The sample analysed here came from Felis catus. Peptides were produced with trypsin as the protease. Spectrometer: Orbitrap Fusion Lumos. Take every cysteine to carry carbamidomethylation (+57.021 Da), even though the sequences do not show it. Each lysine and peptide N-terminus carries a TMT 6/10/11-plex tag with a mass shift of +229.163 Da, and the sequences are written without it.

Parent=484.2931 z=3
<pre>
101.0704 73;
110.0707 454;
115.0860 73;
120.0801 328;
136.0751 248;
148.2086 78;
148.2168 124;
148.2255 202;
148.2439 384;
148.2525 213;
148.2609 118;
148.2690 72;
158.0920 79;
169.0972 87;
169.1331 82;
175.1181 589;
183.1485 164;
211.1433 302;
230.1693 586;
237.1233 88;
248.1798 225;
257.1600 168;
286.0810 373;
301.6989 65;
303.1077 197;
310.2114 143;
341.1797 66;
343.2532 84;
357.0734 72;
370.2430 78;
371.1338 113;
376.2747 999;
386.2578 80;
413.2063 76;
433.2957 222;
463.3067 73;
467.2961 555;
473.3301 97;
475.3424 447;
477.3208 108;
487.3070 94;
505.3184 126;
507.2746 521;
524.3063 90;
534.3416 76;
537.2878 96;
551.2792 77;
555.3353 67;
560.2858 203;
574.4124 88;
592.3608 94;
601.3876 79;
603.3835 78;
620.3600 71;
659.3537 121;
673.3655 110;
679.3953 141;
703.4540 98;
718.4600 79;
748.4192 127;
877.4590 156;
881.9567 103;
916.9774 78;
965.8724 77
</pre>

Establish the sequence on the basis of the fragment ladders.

The 3+ precursor at m/z 484.2931 corresponds to a neutral mass of 1449.857 Da.

y series, C-terminal end first, starting from the mass of water plus a proton (19.018):
y1 376.2747: +357.2569 = K(+229.16)
y2 475.3424: +99.0677 = V
y3 574.4124: +99.0700 = V
y4 703.4540: +129.0416 = E
Taking the last y ion from MH+ leaves 747.41 = residues left unassigned

b ions: N-terminus first, starting mass one proton (1.007):
b2 507.2746: +506.2673 = possibly N + Y, after taking off the terminal +229.16
b3 620.3600: +113.0854 = L/I
b4 748.4192: +128.0592 = Q
b5 877.4590: +129.0398 = E
From the last b ion to the whole peptide (MH+ - H2O): 555.40 = residues left unassigned

Together the steps give <gap 506.2673>LQEVVK, with each open stretch written as its mass. I and L are not distinguished.

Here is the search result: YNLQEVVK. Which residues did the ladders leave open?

506.2673 = (+229.16)-YN (calculated 506.269)
The peptide's calculated mass is 1449.860 Da.

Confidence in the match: 0.99
Labelled peaks: imm. Q (101.0704) | imm. Y (136.0751) | tag ion (230.1693) | y1 (376.2747) | y2 (475.3424) | b2 (507.2746) | y3 (574.4124) | a3 (592.3608) | b3 (620.3600) | y4 (703.4540) | b4 (748.4192) | b5 (877.4590)